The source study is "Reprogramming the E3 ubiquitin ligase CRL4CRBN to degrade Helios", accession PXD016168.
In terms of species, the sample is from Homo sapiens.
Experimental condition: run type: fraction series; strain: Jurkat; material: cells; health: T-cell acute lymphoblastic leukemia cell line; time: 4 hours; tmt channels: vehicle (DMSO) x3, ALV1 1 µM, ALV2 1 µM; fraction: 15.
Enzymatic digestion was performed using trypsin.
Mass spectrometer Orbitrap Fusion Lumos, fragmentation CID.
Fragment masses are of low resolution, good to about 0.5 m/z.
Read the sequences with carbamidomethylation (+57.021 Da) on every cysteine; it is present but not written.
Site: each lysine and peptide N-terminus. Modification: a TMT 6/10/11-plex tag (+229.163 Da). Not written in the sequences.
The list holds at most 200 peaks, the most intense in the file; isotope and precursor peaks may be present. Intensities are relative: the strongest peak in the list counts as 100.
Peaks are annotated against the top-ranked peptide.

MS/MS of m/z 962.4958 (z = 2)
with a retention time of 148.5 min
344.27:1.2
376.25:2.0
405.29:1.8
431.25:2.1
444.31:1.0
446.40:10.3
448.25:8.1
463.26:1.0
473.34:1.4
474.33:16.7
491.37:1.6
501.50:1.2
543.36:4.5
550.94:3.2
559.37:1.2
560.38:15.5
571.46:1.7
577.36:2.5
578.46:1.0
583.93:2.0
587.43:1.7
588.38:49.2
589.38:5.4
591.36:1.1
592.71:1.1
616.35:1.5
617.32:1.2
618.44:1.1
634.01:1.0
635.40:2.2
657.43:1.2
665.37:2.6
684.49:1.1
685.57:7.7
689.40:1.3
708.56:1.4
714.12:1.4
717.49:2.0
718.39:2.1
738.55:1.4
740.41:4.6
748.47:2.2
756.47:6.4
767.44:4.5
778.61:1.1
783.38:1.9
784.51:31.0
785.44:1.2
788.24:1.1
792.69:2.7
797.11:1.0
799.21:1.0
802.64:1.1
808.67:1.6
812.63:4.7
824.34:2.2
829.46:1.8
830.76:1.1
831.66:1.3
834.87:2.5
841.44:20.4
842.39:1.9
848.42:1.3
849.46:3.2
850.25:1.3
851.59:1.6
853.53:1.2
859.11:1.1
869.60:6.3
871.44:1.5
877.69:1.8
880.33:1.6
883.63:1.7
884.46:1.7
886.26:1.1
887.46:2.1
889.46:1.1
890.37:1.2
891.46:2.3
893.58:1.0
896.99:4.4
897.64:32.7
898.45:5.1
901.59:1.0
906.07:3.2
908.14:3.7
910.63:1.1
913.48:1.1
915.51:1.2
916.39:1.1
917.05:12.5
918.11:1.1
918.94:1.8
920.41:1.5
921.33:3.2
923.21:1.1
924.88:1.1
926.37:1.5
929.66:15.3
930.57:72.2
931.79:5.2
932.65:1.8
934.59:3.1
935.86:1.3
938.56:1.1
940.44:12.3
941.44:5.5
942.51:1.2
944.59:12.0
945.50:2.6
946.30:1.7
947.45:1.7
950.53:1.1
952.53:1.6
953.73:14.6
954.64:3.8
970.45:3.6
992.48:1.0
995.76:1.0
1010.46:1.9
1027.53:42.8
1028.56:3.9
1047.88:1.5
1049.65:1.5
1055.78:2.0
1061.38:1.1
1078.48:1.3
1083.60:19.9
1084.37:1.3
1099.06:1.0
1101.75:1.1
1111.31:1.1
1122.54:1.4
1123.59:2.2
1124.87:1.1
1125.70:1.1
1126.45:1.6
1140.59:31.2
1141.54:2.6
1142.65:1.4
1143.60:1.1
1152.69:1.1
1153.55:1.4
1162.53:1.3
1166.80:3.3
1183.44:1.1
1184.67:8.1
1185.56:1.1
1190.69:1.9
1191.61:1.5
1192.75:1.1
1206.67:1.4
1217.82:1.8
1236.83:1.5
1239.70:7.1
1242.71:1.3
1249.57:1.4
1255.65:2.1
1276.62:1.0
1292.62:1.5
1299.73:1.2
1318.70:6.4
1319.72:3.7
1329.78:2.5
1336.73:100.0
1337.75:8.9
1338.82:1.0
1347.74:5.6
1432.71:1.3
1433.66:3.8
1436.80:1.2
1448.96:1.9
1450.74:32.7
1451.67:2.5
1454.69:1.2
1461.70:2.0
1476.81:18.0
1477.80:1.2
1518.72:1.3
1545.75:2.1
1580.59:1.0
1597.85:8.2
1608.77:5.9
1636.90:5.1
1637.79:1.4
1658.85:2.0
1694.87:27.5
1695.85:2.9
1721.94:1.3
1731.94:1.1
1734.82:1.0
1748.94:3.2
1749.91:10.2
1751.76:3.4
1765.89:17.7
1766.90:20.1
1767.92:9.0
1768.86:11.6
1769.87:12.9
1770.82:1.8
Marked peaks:
- y3, 448.25
- y4, 577.36
- y5, 740.41
- y6, 841.44
- y7, 970.45
- y8, 1027.53
- y9, 1140.59
- y10, 1239.70
- y11, 1336.73
- y12, 1450.74
- y13, 1597.85
- b2, 474.33
- b3, 588.38
- b4, 685.57
- b5, 784.51
- b6, 897.64
- b7, 954.64
- b8, 1083.60
- b9, 1184.67
- b10, 1347.74
- b11, 1476.81
- b12, 1636.90
- b13, 1749.91
- y3-NH3, 431.25
- y6-NH3, 824.34
- y9-NH3, 1123.59
- y11-H2O, 1318.70
- y12-NH3, 1433.66
- b5-NH3, 767.44
- b9-H2O, 1166.80
- b10-H2O, 1329.78
- a2, 446.40
- a3, 560.38
- a5, 756.47
- a6, 869.60
- parent-H2O 2+, 953.73
- y4 iso1, 578.46
- b3 iso1, 589.38
- b5 iso1, 785.44
- y6 iso1, 842.39
- b6 iso1, 898.45
- y8 iso1, 1028.56
- y9 iso1, 1141.54
- b9 iso1, 1185.56
- y11 iso1, 1337.75
- y12 iso1, 1451.67
- b11 iso1, 1477.80
- b12 iso1, 1637.79
Hits:
#1 PFNPVLGETYECIR (99%)
Modifications: only the fixed ones; Molecular formula: C84[13C]4H135N20[15N]O25S; Calculated monoisotopic mass: 1922.9763 Da; Matched intensity: 56%; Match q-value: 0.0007